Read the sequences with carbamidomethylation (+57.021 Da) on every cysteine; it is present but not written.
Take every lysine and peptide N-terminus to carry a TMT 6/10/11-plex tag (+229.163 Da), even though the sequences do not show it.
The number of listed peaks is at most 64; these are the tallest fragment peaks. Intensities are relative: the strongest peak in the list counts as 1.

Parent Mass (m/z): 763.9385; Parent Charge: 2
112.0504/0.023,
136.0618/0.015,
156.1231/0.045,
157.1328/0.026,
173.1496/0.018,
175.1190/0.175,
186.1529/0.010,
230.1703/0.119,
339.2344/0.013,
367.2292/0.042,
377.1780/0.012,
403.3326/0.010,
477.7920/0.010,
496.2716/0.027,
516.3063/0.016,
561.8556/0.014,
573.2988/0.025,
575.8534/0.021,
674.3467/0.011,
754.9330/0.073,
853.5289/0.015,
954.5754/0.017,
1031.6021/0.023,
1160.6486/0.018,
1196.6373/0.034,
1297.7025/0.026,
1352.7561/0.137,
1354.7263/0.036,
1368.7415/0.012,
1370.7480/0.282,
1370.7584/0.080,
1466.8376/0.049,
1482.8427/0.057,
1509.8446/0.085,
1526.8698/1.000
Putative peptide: HEKTPVSDR (99%)
Molecular formula: C60[13C]8H113N17[15N]2O20; Explained intensity: 68%; Specificity: one end was not made by the enzyme
Annotation:
112.0504/0.023 <unassigned>,
136.0618/0.015 <unassigned>,
156.1231/0.045 <unassigned>,
157.1328/0.026 <unassigned>,
173.1496/0.018 <unassigned>,
175.1190/0.175 <y1>,
186.1529/0.010 <unassigned>,
230.1703/0.119 <tag ion>,
339.2344/0.013 <a1>,
367.2292/0.042 <b1>,
377.1780/0.012 <y3>,
403.3326/0.010 <unassigned>,
477.7920/0.010 <b4(2+)>,
496.2716/0.027 <b2>,
516.3063/0.016 <y7(2+)>,
561.8556/0.014 <unassigned>,
573.2988/0.025 <y5>,
575.8534/0.021 <b6(2+)>,
674.3467/0.011 <y6>,
754.9330/0.073 <parent-18(2+)>,
853.5289/0.015 <b3>,
954.5754/0.017 <b4>,
1031.6021/0.023 <y7>,
1160.6486/0.018 <y8>,
1196.6373/0.034 <unassigned>,
1297.7025/0.026 <unassigned>,
1352.7561/0.137 <b8>,
1354.7263/0.036 <unassigned>,
1368.7415/0.012 <unassigned>,
1370.7480/0.282 <unassigned>,
1370.7584/0.080 <unassigned>,
1466.8376/0.049 <unassigned>,
1482.8427/0.057 <unassigned>,
1509.8446/0.085 <unassigned>,
1526.8698/1.000 <parent>

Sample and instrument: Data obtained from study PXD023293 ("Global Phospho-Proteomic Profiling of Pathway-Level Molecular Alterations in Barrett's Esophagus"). Organism(s): Homo sapiens. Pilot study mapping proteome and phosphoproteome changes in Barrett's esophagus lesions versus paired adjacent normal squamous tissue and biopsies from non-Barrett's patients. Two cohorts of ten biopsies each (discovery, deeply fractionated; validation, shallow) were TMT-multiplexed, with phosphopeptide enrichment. Conditions of this sample: material: esophageal biopsy; multiplexed: Barrett's esophagus, paired adjacent normal and non-Barrett's control biopsies. Digestion was done with trypsin. Spectra from Q Exactive HF-X. Multiply charged fragments may be listed at their singly charged m/z, since the data were charge-deconvoluted.